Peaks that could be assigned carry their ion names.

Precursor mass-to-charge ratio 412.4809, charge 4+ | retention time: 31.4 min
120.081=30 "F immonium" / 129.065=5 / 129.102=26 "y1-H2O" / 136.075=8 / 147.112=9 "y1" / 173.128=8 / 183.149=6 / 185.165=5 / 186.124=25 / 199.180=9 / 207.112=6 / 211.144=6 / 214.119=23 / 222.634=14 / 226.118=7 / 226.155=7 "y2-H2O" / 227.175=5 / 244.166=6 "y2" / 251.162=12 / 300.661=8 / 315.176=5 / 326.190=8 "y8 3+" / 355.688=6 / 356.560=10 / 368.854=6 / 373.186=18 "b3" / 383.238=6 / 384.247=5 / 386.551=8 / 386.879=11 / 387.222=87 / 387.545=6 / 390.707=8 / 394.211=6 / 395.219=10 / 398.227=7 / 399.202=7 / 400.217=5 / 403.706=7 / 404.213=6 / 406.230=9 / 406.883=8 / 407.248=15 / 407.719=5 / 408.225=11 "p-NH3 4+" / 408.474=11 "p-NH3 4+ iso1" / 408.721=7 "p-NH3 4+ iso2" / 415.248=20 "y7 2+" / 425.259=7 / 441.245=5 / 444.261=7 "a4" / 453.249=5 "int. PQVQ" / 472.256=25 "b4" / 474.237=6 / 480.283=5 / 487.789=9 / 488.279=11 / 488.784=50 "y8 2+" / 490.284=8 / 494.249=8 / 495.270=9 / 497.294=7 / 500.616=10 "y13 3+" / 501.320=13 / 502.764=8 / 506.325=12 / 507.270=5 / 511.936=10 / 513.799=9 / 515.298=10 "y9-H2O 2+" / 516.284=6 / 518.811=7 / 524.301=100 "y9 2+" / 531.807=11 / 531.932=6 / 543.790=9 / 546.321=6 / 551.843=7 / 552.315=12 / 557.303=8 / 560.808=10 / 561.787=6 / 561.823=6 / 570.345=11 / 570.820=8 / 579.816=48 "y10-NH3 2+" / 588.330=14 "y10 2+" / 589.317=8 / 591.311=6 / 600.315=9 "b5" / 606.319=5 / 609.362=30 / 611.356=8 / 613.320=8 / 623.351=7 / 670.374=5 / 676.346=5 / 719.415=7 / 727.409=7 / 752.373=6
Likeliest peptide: FPQVQAFVRSDKPK [near certain, 99%]
PTMs: none; Monoisotopic mass: 1645.8940 Da; Precursor mass error: +0.3 ppm; Share of listed intensity explained: 37%; Bond coverage: 8 of 13; Residues whose order the peaks leave open: P2-Q3, V8-K12

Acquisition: Experimental condition: run type: standard. Precursor fragmentation: HCD. The sample consists of synthetic peptides.